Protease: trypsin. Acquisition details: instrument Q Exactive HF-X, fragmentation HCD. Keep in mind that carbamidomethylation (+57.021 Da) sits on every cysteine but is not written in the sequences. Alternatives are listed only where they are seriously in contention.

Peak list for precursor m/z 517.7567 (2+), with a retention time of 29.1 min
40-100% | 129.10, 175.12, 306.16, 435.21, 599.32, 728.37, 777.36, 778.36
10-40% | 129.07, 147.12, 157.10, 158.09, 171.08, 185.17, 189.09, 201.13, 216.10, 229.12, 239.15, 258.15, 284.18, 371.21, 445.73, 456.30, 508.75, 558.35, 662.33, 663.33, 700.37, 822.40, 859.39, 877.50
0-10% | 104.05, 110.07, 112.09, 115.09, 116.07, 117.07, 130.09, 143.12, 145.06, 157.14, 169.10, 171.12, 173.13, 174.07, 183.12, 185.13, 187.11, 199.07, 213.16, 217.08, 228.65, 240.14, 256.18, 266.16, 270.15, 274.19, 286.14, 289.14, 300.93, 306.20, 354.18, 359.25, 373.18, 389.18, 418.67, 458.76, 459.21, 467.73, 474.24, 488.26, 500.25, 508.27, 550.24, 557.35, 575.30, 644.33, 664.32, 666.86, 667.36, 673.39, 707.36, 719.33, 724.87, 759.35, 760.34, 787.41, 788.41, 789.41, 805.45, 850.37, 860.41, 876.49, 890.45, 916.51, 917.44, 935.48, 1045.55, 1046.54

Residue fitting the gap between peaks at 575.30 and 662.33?
A gap of 87.03 fits serine (S), residue mass 87.03.

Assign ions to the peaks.
y1+	147.12
y2+	284.18
y4+	488.26
y5+	575.30
y6+	662.33
y7+	777.36
y7++	389.18
y8+	890.45
y8++	445.73
y9++	474.24
b2+	145.06
b3+	258.15
b4+	373.18
y1-H2O+	129.10
y1-NH3+	130.09
y2-H2O+	266.16
y6-H2O+	644.33
y7-H2O+	759.35
y7-NH3+	760.34
b3-H2O+	240.14
a2+	117.07
p-H2O++	508.75
immonium H	110.07

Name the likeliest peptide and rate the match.
1. SGLDSSGFHK (prob. 99%)

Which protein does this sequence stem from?
Secreted cell wall DL-endopeptidase (CNY62_05650, A0A1D2KLN8, Brochothrix thermosphacta), residues 319 to 328; the same sequence is also encoded elsewhere (other genes: 1).